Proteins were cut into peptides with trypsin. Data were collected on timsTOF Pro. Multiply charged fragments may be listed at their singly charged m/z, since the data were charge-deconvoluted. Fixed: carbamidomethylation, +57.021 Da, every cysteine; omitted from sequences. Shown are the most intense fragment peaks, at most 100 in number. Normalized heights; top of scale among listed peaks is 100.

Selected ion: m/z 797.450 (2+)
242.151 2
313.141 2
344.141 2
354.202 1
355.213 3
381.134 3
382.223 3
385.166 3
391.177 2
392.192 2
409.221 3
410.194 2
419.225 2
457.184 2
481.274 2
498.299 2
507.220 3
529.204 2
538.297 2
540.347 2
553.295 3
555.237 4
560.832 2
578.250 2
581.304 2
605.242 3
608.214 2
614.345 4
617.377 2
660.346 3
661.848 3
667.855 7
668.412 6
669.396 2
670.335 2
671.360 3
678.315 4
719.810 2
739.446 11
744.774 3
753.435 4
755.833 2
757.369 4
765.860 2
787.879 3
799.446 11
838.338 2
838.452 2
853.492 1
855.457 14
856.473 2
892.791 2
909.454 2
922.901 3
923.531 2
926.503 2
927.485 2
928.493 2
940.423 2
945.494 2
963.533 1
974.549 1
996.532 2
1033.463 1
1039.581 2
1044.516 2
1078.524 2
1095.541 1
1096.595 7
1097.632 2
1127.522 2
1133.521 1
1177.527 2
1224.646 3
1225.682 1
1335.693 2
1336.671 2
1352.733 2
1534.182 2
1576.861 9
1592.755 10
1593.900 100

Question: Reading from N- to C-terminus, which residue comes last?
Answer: K, that is, lysine.

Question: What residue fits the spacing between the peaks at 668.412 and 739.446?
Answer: Here the gap is 71.034, a match for alanine (A) with its residue mass of 71.037.

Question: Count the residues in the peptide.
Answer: The peptide has 16 residues.

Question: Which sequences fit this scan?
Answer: KLQQGIAPSGPAGELK
Estimated probability: 99%
Other contenders: none

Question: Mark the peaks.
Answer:
614.345	y6
671.360	y7 +G
855.457	y9 +PS
926.503	y10 +A
1039.581	y11 +I
1096.595	y12 +G
1224.646	y13 +Q
1352.733	y14 +Q
498.299	b4
668.412	b6 +GI
739.446	b7 +A
923.531	b9 +PS
667.855	b14^2
419.225	y9-H2O^2
909.454	y10-NH3
1335.693	y14-NH3
481.274	b4-NH3
538.297	b5-NH3
963.533	b10-NH3
1593.900	prec
242.151	int GIA

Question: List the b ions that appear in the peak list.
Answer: b4, b6, b7, b9 and b14.

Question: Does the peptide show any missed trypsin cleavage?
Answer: 1; cleavage was missed after K1.